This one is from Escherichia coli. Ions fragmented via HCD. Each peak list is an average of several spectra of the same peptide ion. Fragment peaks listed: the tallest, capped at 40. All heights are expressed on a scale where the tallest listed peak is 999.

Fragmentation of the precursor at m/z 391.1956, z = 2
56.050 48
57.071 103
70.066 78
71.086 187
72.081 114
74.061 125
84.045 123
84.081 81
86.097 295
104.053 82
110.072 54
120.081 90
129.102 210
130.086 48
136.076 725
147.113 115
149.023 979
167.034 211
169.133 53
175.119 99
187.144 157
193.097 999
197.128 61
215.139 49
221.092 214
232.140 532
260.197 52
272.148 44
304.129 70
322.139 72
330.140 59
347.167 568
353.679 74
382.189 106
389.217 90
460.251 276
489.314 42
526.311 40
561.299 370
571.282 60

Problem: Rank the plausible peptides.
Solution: GYTLN[Deamidated]GR [99%]

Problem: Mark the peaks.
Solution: imm(T) at 74.061 | imm(L/I) at 86.097 | imm(Y) at 136.076 | y1 at 175.119 | internal-TL-CO at 187.144 | a2 at 193.097 | internal-TL-H2O at 197.128 | internal-TL at 215.139 | b2 at 221.092 | y2 at 232.140 | y5-H2O++ at 272.148 | b3-H2O at 304.129 | b3 at 322.139 | y3-NH3 at 330.140 | y3 at 347.167 | y6-H2O++ at 353.679 | parent-H2O++ at 382.189 | y4 at 460.251 | y5 at 561.299